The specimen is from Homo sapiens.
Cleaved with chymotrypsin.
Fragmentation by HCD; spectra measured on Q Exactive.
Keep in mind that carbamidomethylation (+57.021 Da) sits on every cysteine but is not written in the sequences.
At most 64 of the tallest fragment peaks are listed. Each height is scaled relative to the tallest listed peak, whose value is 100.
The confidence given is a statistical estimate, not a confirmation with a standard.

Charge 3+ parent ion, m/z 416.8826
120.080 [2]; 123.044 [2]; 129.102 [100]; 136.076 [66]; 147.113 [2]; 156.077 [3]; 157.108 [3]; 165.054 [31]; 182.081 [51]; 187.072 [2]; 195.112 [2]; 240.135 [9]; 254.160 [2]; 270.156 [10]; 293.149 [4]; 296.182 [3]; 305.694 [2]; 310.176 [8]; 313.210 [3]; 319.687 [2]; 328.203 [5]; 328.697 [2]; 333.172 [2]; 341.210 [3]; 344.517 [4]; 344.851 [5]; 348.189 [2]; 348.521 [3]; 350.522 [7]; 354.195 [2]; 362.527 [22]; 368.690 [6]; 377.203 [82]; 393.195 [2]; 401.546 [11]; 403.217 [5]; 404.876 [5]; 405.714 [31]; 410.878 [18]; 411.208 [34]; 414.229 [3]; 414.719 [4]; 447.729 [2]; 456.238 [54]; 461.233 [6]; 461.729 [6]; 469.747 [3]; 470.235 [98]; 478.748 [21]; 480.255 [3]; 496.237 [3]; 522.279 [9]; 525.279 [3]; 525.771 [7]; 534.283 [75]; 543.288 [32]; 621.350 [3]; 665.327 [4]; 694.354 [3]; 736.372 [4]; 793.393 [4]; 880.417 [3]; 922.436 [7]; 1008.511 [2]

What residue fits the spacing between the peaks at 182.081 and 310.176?
With a residue mass of 128.095, lysine (K) matches the gap of 128.095.

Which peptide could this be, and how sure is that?
RRPEVDGEKY - 0.99

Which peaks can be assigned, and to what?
[(136.076, "imm Y"), (157.108, "b2++"), (182.081, "y1+"), (187.072, "int(GE)"), (254.160, "int(RP)"), (270.156, "b4++"), (293.149, "y2-NH3+"), (296.182, "b2-NH3+"), (310.176, "y2+"), (313.210, "b2+"), (319.687, "b5++"), (368.690, "b6-NH3++"), (377.203, "b6++"), (405.714, "b7++"), (410.878, "precursor-H2O+++"), (411.208, "precursor-NH3+++"), (461.233, "b8-H2O++"), (470.235, "b8++"), (496.237, "y4+"), (522.279, "b4-NH3+"), (525.279, "b9-H2O++"), (525.771, "b9-NH3++"), (534.283, "b9++"), (621.350, "b5-NH3+"), (736.372, "b6-NH3+"), (793.393, "b7-NH3+"), (922.436, "b8-NH3+")]

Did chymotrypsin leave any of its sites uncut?
None present.